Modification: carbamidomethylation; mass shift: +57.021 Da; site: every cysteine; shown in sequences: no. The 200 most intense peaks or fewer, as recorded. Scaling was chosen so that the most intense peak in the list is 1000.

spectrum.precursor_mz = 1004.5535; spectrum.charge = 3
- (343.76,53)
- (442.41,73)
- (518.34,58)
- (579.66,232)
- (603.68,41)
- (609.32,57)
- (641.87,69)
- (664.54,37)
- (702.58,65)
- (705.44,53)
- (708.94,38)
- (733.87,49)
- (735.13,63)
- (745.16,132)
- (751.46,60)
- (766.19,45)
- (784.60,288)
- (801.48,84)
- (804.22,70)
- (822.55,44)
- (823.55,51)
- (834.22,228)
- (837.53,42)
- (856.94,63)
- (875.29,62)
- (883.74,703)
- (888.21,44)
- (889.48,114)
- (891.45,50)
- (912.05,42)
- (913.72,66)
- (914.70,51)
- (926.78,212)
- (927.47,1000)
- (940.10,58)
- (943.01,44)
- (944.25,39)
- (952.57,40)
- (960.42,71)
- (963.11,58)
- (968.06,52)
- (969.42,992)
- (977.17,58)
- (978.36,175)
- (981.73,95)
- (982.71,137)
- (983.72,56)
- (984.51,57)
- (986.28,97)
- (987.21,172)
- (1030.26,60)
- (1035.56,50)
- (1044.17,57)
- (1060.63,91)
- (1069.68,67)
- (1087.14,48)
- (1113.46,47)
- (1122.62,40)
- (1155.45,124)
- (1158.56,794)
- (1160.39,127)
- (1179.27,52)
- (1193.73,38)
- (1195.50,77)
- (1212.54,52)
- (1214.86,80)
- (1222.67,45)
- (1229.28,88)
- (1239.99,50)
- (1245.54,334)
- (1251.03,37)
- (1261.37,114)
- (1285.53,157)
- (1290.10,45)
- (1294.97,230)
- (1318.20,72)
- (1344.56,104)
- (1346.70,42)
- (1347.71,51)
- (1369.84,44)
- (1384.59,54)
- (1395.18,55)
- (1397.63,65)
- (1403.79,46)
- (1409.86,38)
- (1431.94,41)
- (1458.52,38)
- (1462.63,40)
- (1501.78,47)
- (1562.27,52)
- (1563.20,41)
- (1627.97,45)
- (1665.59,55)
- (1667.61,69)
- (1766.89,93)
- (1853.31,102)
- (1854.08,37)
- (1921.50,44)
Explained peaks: 579.66 y10^2+, 784.60 b15^2+ or y7-NH3, 801.48 y7, 834.22 b16^2+, 883.74 b17^2+, 927.47 b18^2+, 1087.14 y20^2+, 1122.62 y21^2+, 1155.45 b22^2+, 1158.56 y10, 1179.27 y22^2+, 1229.28 b23^2+, 1245.54 y11, 1285.53 b24^2+, 1344.56 y12, 1766.89 b17
Assignment: ILNEGQIASTDVVEVVVSPPYVFLPVVK
Reliability: 0.90
PTMs: none; Error: -8.1 ppm; Bonds covered: 10 of 27; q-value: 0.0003; Measured neutral mass: 3010.639 Da; Residues the ladder does not order: I1-Q6, S9-V16, P19-Y21, P25-K28

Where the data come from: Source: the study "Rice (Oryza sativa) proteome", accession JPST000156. Derived from Oryza sativa. The sample: material: undifferentiated cultured cells; extract: tryptic digest; fraction: IEF fraction 1. Proteins were digested with trypsin. What were the spectra measured on? LTQ Orbitrap. Fragment masses are of low resolution, good to about 0.5 m/z.